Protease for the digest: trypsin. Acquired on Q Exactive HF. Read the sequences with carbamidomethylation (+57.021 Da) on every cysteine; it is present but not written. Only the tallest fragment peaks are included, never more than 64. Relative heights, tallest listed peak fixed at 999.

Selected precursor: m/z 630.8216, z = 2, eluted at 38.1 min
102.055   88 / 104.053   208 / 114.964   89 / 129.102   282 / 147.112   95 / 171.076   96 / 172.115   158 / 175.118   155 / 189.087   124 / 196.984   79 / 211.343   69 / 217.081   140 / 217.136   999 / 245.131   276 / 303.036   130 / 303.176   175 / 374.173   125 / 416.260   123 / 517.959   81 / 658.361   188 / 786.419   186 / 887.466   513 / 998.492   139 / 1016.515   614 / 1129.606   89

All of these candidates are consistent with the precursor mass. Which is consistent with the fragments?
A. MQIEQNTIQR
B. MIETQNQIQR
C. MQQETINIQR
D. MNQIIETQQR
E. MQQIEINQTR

The answer is B.

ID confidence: secure, 99%
Ions assigned: 102.055 imm. E | 104.053 imm. M | 175.118 y1 | 217.136 a2 | 245.131 b2 | 303.176 y2 | 374.173 b3 | 416.260 y3 | 658.361 y5 | 786.419 y6 | 887.466 y7 | 998.492 y8-H2O | 1016.515 y8